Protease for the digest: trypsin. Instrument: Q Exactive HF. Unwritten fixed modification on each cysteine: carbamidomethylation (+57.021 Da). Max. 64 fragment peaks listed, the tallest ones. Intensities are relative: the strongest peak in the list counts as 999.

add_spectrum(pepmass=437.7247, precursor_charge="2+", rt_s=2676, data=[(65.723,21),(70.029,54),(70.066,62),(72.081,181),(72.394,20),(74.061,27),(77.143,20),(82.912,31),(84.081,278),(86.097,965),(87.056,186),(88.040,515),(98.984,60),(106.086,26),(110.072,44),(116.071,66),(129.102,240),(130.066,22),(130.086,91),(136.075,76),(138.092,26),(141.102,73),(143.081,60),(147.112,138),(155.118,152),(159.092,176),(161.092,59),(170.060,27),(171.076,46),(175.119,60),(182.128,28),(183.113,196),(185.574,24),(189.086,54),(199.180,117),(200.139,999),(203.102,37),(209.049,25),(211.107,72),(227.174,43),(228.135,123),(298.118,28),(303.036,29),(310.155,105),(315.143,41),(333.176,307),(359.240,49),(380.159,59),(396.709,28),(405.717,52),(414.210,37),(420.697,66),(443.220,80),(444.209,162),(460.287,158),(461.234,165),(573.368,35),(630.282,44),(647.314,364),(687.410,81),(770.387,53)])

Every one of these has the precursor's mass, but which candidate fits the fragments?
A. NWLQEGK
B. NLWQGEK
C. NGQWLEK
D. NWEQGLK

Answer: B
Matched ions (b and y): 4 for A, 6 for B, 1 for C and 1 for D.

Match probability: 0.98
Fragment assignments: 200.139 [a2], 86.097 [immonium L/I], 647.314 [y5], 333.176 [y3], 84.081 [immonium K-NH3], 129.102 [y1-H2O], 87.056 [a1], 159.092 [immonium W], 461.234 [y4], 444.209 [y4-NH3], 147.112 [y1], 228.135 [b2], 130.086 [y1-NH3], 443.220 [y4-H2O], 211.107 [b2-NH3], 630.282 [y5-NH3], 315.143 [internal-WQ], 414.210 [b3]